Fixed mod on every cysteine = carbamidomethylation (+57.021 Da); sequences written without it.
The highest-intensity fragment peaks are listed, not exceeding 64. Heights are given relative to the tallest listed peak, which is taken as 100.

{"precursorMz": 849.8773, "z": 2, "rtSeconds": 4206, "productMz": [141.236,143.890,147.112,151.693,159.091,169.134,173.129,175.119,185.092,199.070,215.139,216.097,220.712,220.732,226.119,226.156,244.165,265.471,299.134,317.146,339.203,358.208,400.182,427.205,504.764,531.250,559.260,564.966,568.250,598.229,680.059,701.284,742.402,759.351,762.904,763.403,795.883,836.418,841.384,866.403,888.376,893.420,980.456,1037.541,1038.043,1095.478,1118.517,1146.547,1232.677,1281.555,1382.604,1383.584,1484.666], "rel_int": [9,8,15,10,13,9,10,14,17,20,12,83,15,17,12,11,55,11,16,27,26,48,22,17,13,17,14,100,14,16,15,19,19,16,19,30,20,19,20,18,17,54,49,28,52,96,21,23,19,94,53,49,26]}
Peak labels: y1+ = 147.112, Imm-W = 159.091, b2-NH3+ = 199.070, b2+ = 216.097, y2-H2O+ = 226.156, y2+ = 244.165, b3-H2O+ = 299.134, b3+ = 317.146, b4-H2O+ = 400.182, b6-H2O+ = 701.284, y8+ = 893.420, y9+ = 980.456, y10+ = 1095.478, y11+ = 1281.555, y12+ = 1382.604
Peptide matches: {"SQTTWDSGFCAVN[Deamidated]PK": 0.99}
Modifications: deamidation on N13 | Calculated monoisotopic mass: 1697.7355 Da | Intensity explained: 43% | Source protein: Coronin-1A (CORO1A, P31146) | Taxon: Homo sapiens | Observed mass: 1697.740 Da | Residues the ladder does not order: S1-Q2, G8-N13

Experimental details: This sample is of Homo sapiens origin. Sample details: strain: NB4; material: cells; medium: RPMI-1640; method: label-free nanoLC-MS/MS, Q Exactive, Top10 HCD. Fragment ions were generated by HCD.